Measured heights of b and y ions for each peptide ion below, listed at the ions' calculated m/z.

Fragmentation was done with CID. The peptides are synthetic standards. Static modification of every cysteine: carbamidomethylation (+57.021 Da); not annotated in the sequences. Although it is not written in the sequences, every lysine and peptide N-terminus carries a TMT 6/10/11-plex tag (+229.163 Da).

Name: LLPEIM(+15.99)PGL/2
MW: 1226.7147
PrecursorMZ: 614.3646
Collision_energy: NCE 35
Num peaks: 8
286.176 56 y3
433.212 5 y4
456.338 5 b2
546.296 2 y5
682.434 3 b4
772.391 4 y7
795.518 7 b5
942.553 100 b6

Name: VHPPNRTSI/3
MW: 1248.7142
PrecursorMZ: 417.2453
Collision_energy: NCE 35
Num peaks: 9
233.652 2 b2++
329.239 7 b1
344.193 5 y6++
392.719 100 y7++
466.298 44 b2
559.817 1 b8++
590.326 1 y5
687.378 9 y6
784.431 2 y7

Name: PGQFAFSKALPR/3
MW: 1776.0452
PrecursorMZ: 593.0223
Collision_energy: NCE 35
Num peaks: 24
175.119 4 y1
272.172 12 y2
384.244 5 b2
385.256 14 y3
450.795 9 y6++
456.293 18 y4
512.303 19 b3
524.329 7 y7++
559.848 16 y8++
633.382 16 y9++
659.371 18 b4
661.387 46 b8++
696.906 95 b9++
725.922 21 y11++
730.409 19 b5
753.448 100 b10++
801.974 35 b11++
877.477 7 b6
900.583 5 y6
964.509 4 b7
1047.651 5 y7
1118.688 5 y8
1265.757 2 y9
1392.804 2 b9

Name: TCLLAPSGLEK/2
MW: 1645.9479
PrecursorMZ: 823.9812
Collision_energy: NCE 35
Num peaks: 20
331.218 4 b1
376.276 11 y1
491.249 10 b2
505.318 7 y2
604.333 26 b3
618.402 2 y3
675.424 8 y4
717.417 55 b4
762.456 7 y5
788.454 77 b5
859.509 100 y6
885.507 1 b6
930.546 42 y7
972.539 3 b7
1029.560 2 b8
1043.630 20 y8
1142.644 4 b9
1156.714 6 y9
1271.687 8 b10
1316.745 7 y10

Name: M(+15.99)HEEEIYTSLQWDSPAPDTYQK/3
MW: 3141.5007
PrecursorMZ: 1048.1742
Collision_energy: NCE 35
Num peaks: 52
376.276 33 y1
377.206 7 b1
442.240 2 y5++
451.200 16 b5++
490.766 7 y6++
504.334 9 y2
507.742 19 b6++
526.285 5 y7++
574.811 16 y8++
589.273 19 b7++
618.327 21 y9++
639.797 16 b8++
643.307 9 b3
667.398 12 y3
675.841 14 y10++
683.313 7 b9++
739.855 5 b10++
768.445 23 y4
772.350 14 b4
803.885 30 b11++
832.910 9 y12++
883.472 19 y5
889.452 14 y13++
896.924 21 b12++
901.392 16 b5
932.968 7 y14++
954.438 70 b13++
980.525 100 y6
983.491 26 y15++
997.954 28 b14++
1014.476 28 b6
1051.562 5 y7
1065.023 5 y16++
1081.999 14 b16++
1121.565 5 y17++
1130.525 7 b17++
1148.615 100 y8
1177.540 21 b7
1186.086 2 y18++
1188.039 2 b18++
1235.647 40 y9
1238.562 9 b19++
1250.608 2 y19++
1278.587 9 b8
1320.094 5 b20++
1350.674 30 y10
1365.619 5 b9
1384.123 5 b21++
1478.703 9 b10
1536.753 16 y11
1606.762 12 b11
1664.812 5 y12

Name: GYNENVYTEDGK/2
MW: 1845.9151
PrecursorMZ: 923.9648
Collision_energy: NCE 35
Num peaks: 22
287.192 2 b1
376.276 3 y1
433.297 97 y2
450.255 5 b2
548.324 15 y3
564.298 9 b3
677.367 8 y4
693.341 19 b4
778.414 19 y5
807.383 24 b5
906.452 33 b6
941.478 31 y6
1040.546 9 y7
1069.515 20 b7
1154.589 18 y8
1170.563 6 b8
1283.632 6 y9
1299.605 13 b9
1397.675 17 y10
1414.632 100 b10
1471.654 3 b11
1560.738 3 y11

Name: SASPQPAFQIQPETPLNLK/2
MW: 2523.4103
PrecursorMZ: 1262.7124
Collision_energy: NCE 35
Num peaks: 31
376.276 4 y1
388.239 2 b2
475.271 11 b3
489.360 6 y2
572.324 1 b4
603.403 7 y3
634.874 1 y9++
700.383 29 b5
716.487 1 y4
797.435 2 b6
813.540 35 y5
868.473 13 b7
913.025 4 y14++
914.587 18 y6
1015.541 16 b8
1025.580 7 y16++
1043.630 4 y7
1069.096 3 y17++
1104.615 1 y18++
1140.683 100 y8
1143.600 30 b9
1268.741 2 y9
1381.825 13 y10
1384.742 62 b11
1509.884 8 y11
1610.838 7 b13
1656.952 7 y12
1711.885 10 b14
1808.938 2 b15
1825.042 19 y14
1922.022 2 b16